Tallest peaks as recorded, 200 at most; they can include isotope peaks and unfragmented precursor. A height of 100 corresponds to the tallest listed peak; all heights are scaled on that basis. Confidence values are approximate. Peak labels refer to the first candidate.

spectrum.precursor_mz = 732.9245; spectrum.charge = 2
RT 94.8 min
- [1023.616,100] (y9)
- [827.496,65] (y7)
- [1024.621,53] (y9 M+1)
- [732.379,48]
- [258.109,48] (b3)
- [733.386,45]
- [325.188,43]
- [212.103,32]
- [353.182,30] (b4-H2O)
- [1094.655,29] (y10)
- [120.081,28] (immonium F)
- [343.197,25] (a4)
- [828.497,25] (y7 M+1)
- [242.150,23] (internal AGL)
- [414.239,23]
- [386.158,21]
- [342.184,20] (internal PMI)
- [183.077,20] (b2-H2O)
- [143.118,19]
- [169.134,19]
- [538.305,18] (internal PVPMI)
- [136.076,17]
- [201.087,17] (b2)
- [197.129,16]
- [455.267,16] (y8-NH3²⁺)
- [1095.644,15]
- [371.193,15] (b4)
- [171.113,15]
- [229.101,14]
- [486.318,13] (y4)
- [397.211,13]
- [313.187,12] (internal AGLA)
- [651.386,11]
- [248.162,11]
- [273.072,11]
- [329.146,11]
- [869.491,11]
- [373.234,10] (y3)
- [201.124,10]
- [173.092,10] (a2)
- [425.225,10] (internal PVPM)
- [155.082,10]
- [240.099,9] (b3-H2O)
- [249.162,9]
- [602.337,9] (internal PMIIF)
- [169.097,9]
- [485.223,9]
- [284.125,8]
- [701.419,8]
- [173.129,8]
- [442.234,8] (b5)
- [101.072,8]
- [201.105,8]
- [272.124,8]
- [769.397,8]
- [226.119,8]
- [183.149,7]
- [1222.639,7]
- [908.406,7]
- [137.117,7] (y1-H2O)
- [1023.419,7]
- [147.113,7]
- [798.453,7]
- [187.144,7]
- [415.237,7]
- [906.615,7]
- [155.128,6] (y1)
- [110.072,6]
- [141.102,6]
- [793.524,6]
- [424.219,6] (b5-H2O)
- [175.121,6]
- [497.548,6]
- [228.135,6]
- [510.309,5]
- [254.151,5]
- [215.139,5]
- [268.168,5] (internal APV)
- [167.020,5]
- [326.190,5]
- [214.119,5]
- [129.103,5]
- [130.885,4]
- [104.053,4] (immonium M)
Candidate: EAGLAPVPMIIFAK(+8.01)
Confidence in the match: 99%
Mods: a heavy SILAC label on K14 | Elemental formula: C63[13C]6H113N13[15N]2O17S | Theoretical neutral mass: 1463.8302 Da | Matched intensity: 50% | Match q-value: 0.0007

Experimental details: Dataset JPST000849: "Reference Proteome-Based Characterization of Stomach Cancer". Sample source (organism): Homo sapiens. Sample details: strain: SNU-1; material: cells; health: stomach cancer; fraction: fraction 7. The proteins had been digested by trypsin. Instrument: Q Exactive, HCD.